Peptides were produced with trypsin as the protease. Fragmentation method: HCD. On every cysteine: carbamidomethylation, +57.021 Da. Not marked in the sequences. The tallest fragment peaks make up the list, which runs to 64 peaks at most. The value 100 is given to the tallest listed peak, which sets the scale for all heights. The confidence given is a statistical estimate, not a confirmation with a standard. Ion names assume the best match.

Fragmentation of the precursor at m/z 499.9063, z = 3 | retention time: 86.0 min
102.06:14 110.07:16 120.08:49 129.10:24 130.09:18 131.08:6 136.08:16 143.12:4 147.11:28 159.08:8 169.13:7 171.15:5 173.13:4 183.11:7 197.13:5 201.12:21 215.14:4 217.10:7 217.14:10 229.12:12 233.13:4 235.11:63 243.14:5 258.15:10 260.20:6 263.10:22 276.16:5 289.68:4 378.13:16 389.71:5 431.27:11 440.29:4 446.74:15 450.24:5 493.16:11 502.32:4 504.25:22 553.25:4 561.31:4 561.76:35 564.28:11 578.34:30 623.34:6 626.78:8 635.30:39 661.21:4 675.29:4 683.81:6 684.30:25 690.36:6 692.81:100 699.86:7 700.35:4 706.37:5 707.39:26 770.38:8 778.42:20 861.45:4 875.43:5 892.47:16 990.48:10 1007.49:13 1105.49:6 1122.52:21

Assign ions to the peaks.
102.06 → imm. E
120.08 → imm. F
129.10 → y1-H2O
130.09 → y1-NH3
147.11 → y1
201.12 → a2
229.12 → b2
235.11 → internal-N[Deamidated]F-CO
258.15 → y2-NH3
263.10 → internal-N[Deamidated]F
289.68 → y4^2
378.13 → internal-N[Deamidated]FD
389.71 → y6^2
431.27 → y3
446.74 → y7^2
493.16 → internal-N[Deamidated]FDD
504.25 → y8^2
553.25 → y9-NH3^2
561.31 → y4-NH3
561.76 → y9^2
578.34 → y4
626.78 → y10-NH3^2
635.30 → y10^2
683.81 → y11-H2O^2
684.30 → y11-NH3^2
690.36 → y5-NH3
692.81 → y11^2
707.39 → y5
778.42 → y6
875.43 → y7-NH3
892.47 → y7
1007.49 → y8
1105.49 → y9-NH3
1122.52 → y9

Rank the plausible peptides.
IN[Deamidated]FDDNAEFRQK (confidence 0.99)

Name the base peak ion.
The ion observed at m/z 692.81 is y11^2. It represents the last 11 residues (NFDDNAEFRQK), charge 2+.